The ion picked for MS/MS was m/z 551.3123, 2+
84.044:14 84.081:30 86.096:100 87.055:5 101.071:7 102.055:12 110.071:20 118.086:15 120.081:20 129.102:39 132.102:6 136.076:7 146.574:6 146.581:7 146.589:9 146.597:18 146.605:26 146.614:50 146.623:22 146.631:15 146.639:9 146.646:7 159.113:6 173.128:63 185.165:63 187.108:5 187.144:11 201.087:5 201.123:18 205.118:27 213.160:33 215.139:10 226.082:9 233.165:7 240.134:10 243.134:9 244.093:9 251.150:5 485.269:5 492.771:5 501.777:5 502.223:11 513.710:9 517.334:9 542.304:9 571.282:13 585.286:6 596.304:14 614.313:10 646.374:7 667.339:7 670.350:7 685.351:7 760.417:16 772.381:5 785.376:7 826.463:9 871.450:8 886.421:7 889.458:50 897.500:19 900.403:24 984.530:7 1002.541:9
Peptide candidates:
1. VLENEKLASV [99%]
Modified residues: none | Molecular formula: C48H84N12O17 | Monoisotopic mass: 1100.6077 Da | Error: +2.1 ppm | Share of listed intensity explained: 46% | Backbone bonds with an ion: 8 of 9 | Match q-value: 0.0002 | Source protein: Glutamyl-tRNA(Gln) amidotransferase subunit A, mitochondrial (QRSL1, Q9H0R6) | Stretches of unproven order: K6-L7
Fragment ions:
y_1	118.086
y_2	205.118
y_5	517.334
y_6	646.374
y_7	760.417
y_8	889.458
y_9	1002.541
y_9^2	501.777
b_2	213.160
b_5	585.286
b_7	826.463
b_8	897.500
b_9	984.530
b_9^2	492.771
y_2-18	187.108
y_8-18	871.450
a_2	185.165
precursor-18^2	542.304
int(NEKL)	485.269
imm. E-18	84.044
imm. K-17	84.081
imm. L/I	86.096
imm. N	87.055
imm. E	102.055

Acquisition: The origin of the sample is Homo sapiens. Recorded for this sample: run type: fraction series; strain: SK-N-MC expressing HLA-A*02:01; material: cells; health: Ewing sarcoma; treatment: interferon gamma; dose: 100 IU/mL; time: 24 h; extract: HLA class I peptides (bb7.2 immunoprecipitation); fraction: 5. The peptides under study were measured in the absence of a protease digestion step. Spectra from Orbitrap Fusion, fragmentation method HCD.